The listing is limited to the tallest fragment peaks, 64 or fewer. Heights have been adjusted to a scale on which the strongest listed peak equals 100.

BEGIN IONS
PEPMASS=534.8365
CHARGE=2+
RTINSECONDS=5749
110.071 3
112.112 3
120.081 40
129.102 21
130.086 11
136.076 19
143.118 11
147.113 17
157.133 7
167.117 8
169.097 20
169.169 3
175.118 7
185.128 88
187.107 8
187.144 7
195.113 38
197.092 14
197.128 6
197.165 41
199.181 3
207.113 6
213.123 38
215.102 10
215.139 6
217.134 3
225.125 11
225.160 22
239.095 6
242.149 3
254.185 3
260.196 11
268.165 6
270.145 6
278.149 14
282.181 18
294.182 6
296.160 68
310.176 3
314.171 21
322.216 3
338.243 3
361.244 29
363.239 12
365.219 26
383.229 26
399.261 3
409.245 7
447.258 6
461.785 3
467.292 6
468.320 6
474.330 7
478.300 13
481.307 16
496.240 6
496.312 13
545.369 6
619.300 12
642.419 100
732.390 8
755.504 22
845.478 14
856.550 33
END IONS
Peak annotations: y6 (642.42) | a2 (185.13) | b3-H2O (296.16) | b2-H2O (195.11) | b2 (213.12) | y8 (856.55) | y3 (361.24) | internal TLPA (383.23) | y7 (755.50) | y1-H2O (129.10) | b3 (314.17) | internal PA (169.10) | internal LPA (282.18) | y1 (147.11) | internal PAITL (496.31) | y2 (260.20) | y1-NH3 (130.09) | y4 (474.33) | internal TL-CO (187.14) | b4-H2O (409.25) | internal TL-H2O (197.13) | internal TL (215.14) | y5 (545.37) | internal AITL (399.26)
Leading candidate: (+26)-VSTLPAITLK
How sure: 85%
Other candidates: -
Theoretical neutral mass: 1067.6590 Da
Precursor mass error: -0.6 ppm
Matched intensity: 61%
Observed mass: 1067.658 Da
Order not fixed by the main ion series: V1-S2

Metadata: Organism(s): Homo sapiens. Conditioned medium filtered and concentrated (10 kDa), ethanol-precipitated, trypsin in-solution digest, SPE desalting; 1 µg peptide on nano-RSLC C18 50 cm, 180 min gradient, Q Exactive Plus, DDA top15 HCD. Sample conditions: strain: LN308 glioblastoma cell line; material: conditioned medium (secretome); medium: serum-free DMEM; extract: ethanol-precipitated proteins, tryptic digest. The protein sample was treated with trypsin for digestion. How were the ions fragmented? By HCD.